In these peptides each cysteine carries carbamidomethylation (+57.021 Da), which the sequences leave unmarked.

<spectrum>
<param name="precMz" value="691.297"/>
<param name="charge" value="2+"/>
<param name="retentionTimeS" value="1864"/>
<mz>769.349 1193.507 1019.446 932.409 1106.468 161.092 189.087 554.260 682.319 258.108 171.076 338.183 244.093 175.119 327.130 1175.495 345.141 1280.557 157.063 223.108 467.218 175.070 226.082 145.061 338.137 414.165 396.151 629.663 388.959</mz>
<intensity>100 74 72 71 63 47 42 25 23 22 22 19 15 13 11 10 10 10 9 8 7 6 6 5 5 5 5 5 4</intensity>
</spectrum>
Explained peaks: 769.349 is y6, 1193.507 is y10, 1019.446 is y8, 932.409 is y7, 1106.468 is y9, 161.092 is a2, 189.087 is b2, 554.260 is y4, 682.319 is y5, 258.108 is b3-H2O, 171.076 is b2-H2O, 338.183 is y2, 175.119 is y1, 1175.495 is y10-H2O, 345.141 is b4-H2O, 1280.557 is y11, 157.063 is internal SS-H2O, 467.218 is y3, 175.070 is internal SS, 338.137 is internal SSY
Proposed sequence: TSSSSYSQSEYR, probability 0.99
Mods: none
Molecular formula: C56H84N16O25
Monoisotopic mass: 1380.5794 Da
Share of listed intensity explained: 91%
Bonds covered: 11 of 11
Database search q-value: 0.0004
Protein: Aquaporin-10 (BV898_04475, A0A1W0X272)
Observed mass: 1380.579 Da
Order not shown by the fragments: none

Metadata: The study's record names Ramazzottius varieornatus and Hypsibius exemplaris. Sample details: material: storage cells; treatment: starved 48 h. The proteins were cleaved with trypsin. Instrument = Orbitrap Exploris 480; fragmentation = HCD.